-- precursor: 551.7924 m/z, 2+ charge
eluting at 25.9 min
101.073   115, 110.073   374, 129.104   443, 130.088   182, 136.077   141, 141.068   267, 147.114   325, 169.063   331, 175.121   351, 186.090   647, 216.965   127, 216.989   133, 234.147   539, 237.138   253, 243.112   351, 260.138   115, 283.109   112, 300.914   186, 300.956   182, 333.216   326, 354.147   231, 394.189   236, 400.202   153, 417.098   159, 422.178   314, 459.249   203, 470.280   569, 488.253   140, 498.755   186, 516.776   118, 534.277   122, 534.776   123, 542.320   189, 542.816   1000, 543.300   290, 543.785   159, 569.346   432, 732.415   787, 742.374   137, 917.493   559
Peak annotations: y1+ (147.11), y2+ (234.15), y3+ (333.22), y4+ (470.28), y5+ (569.35), y6+ (732.42), y8+ (917.49), y8++ (459.25), b2+ (186.09), b3+ (243.11), y1-H2O+ (129.10), y1-NH3+ (130.09), b2-NH3+ (169.06), b4-NH3+ (354.15), internal VH (237.14), internal YVH (400.20), immonium Q (101.07), immonium H (110.07), immonium Y (136.08)
Match: ANGQYVHVSK, 99%
PTMs: none; Formula: C48H75N15O15; Monoisotopic mass: 1101.5567 Da; Protein's organism: Leuconostoc gelidum; Observed mass: 1101.570 Da; Peptide ends: one end was not made by the enzyme; Stretches of unproven order: A1-N2

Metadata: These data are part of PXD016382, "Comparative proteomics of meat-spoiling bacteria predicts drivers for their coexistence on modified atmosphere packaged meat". Conditions of this sample: material: bacterial cells; medium: meat simulation medium; time: exponential growth phase. Digested with trypsin. Acquisition details: instrument Q Exactive HF-X, fragmentation HCD.